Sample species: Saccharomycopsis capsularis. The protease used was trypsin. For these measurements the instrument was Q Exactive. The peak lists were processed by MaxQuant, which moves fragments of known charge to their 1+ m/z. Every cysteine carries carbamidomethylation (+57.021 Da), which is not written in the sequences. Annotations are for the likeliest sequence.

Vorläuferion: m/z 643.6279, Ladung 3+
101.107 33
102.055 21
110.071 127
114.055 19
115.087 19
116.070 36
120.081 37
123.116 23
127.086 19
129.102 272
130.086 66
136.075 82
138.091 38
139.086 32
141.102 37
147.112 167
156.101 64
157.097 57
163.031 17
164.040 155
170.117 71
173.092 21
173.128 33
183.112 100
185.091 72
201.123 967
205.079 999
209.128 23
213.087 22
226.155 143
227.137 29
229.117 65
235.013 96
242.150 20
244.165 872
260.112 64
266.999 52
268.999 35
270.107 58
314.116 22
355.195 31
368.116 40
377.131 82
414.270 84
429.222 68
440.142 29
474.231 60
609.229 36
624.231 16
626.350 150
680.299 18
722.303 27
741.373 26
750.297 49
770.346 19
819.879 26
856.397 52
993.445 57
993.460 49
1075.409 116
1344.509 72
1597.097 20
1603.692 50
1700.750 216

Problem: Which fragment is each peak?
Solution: {"Imm-K": 101.107, "Imm-H": 110.071, "y1-H2O": 129.102, "y1-NH3": 130.086, "Imm-Y": 136.075, "y1": 147.112, "internal PS-CO": 157.097, "internal PS": 185.091, "a2": 201.123, "internal DP": 213.087, "y2-H2O": 226.155, "y2-NH3": 227.137, "b2": 229.117, "y2": 244.165, "internal PDG": 270.107, "internal HDD": 368.116, "y4": 414.270, "internal PSM(ox)NY": 609.229, "y6": 626.350, "y7": 741.373, "y8": 856.397, "y9": 993.460, "y14": 1603.692, "y15": 1700.750}

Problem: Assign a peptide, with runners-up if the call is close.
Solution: {"DLPSM(ox)NYVHDDPDGIPK": "confident, 99%"}